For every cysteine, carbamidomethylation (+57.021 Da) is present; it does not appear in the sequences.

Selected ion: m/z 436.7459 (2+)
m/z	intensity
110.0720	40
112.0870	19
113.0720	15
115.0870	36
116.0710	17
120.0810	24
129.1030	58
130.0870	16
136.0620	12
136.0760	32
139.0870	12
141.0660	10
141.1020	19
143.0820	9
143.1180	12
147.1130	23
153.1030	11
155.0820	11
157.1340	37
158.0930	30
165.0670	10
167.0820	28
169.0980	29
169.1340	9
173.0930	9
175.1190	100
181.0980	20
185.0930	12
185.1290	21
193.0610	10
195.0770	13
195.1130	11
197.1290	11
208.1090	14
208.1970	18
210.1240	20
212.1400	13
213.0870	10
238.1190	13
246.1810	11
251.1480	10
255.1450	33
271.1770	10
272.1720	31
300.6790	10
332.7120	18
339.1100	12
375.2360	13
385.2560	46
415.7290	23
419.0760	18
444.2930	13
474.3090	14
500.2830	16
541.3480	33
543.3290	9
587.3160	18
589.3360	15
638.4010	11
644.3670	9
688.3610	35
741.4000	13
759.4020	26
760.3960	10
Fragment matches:
175.12: y1
272.17: y2
385.26: y3
500.28: y4
587.32: y5
688.36: y6
759.40: y7
185.13: b2
158.09: y1-NH3
255.15: y2-NH3
157.13: a2
112.09: immonium R-NH3
ID: IATSDIPR (prob. 99%)
Chemical formula: C37H65N11O13
Bonds covered: 7 of 7
Protein: Serine hydroxymethyltransferase, cytosolic (for, P34898)
Position in protein: 445-452
Observed mass: 871.477 Da
Order not shown by the fragments: none

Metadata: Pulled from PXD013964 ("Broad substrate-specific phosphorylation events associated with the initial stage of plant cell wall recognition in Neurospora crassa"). Organism of origin: Neurospora crassa. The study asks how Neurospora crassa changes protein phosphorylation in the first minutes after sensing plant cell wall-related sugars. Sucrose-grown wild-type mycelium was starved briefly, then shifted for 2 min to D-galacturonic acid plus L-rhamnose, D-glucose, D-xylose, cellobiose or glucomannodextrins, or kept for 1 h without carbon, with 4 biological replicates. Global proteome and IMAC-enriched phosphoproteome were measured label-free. Enzyme: trypsin. Measurements were performed with Q Exactive as the instrument.